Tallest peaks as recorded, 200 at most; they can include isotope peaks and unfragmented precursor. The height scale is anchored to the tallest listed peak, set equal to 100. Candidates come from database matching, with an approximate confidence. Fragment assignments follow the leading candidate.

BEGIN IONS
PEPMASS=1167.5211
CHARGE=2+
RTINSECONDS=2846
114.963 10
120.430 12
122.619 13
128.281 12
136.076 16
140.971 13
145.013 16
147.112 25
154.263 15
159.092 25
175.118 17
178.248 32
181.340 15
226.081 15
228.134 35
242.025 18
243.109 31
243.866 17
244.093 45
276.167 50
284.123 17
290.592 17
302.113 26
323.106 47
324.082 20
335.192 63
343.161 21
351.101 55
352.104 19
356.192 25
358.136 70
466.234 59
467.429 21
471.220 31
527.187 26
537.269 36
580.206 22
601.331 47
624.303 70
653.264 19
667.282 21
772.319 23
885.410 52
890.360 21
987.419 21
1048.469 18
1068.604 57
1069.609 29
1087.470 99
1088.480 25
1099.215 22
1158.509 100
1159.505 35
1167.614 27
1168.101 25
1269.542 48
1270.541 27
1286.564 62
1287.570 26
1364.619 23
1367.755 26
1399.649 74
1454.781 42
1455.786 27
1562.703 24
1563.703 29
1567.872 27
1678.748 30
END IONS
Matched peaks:
- y1, 147.112
- y3, 335.192
- y4, 466.234
- y5, 537.269
- y6, 624.303
- y8, 885.410
- y10, 1087.470
- y11, 1158.509
- y12, 1286.564
- y13, 1399.649
- y14, 1562.703
- b2, 228.134
- b3, 356.192
- b4, 471.220
- b6, 772.319
- b8, 1048.469
- y12-NH3, 1269.542
- int NQ, 243.109
- int QD, 244.093
- int DW, 302.113
- int NQD, 358.136
- int DWDY, 580.206
- Imm-Y, 136.076
- Imm-W, 159.092
- y10 M+1, 1088.480
- y11 M+1, 1159.505
- y12-NH3 M+1, 1270.541
- y12 M+1, 1287.570
- y14 M+1, 1563.703
Ranking:
  INQDWDYLQASDNFSAMSTK (99%)
Mods: none
Formula: C101H148N26O36S
Calculated mass: 2333.0270 Da
Explained intensity: 56%
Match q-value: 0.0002
Precursor neutral mass: 2333.028 Da
Stretches of unproven order: I1-N2, W5-D6, S11-D12, N13-F14, S18-T19

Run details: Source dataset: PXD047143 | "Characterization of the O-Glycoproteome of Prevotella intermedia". Organism: Prevotella intermedia ATCC 25611 = DSM 20706. Cells lysed and fractionated; SDS-PAGE into 12 gel segments, in-gel trypsin digestion; Dionex UHPLC with Orbitrap Fusion Lumos, FAIMS, HCD/CID/ETD/EThcD. Sample details: strain: ATCC 25611. Proteins were digested with trypsin. Mass spectrometer: Orbitrap Fusion Lumos.